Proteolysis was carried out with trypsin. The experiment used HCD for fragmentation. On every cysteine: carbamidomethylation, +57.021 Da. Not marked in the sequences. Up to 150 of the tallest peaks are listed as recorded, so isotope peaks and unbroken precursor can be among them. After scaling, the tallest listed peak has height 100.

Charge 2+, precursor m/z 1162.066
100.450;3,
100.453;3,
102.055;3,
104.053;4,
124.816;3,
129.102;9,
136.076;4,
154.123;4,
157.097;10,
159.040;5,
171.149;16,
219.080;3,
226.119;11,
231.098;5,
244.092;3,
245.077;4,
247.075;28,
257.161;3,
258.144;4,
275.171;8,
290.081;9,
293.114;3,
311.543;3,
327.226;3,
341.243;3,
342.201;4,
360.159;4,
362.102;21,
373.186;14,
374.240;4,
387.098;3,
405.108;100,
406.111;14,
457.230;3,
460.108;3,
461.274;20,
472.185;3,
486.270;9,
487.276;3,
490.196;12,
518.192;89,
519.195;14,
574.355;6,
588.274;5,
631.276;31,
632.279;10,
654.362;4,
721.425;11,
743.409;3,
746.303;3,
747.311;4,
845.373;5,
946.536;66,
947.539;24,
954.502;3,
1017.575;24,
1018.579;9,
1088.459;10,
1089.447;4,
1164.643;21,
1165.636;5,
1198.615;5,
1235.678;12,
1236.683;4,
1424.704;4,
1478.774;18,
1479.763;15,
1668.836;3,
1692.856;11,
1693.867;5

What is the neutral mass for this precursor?
Mass (neutral) 2322.117 Da, computed as (m/z − 1.00728) × 2.

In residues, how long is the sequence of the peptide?
20 residues in total.

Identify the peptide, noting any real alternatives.
(+43.01)-DMDLIDVNEAFAPQFLSVQK [fairly high]

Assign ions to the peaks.
102.055: E immonium
104.053: M immonium
129.102: y1-H2O
159.040: b1
219.080: int. MD-CO
226.119: int. PQ
244.092: int. NE
247.075: int. MD
257.161: y2-H2O
258.144: y2-NH3
275.171: y2
290.081: b2
342.201: int. DLI
360.159: int. MDL
373.186: int. PQF
374.240: y3
387.098: b3-H2O
405.108: b3
406.111: b3 M+1
457.230: int. DLID
461.274: y4
486.270: int. PQFL
487.276: int. PQFL M+1
490.196: a4
518.192: b4
519.195: b4 M+1
574.355: y5
631.276: b5
632.279: b5 M+1
721.425: y6
746.303: b6
845.373: b7
946.536: y8
947.539: y8 M+1
1017.575: y9
1018.579: y9 M+1
1088.459: b9
1164.643: y10
1165.636: y10 M+1
1235.678: y11
1236.683: y11 M+1
1478.774: y13
1692.856: y15
1693.867: y15 M+1

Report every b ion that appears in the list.
b1, b2, b3, b4, b5, b6, b7 and b9.

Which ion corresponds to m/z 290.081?
mz=290.081; ion=b2; description=the first 2 residues (DM), charge 1+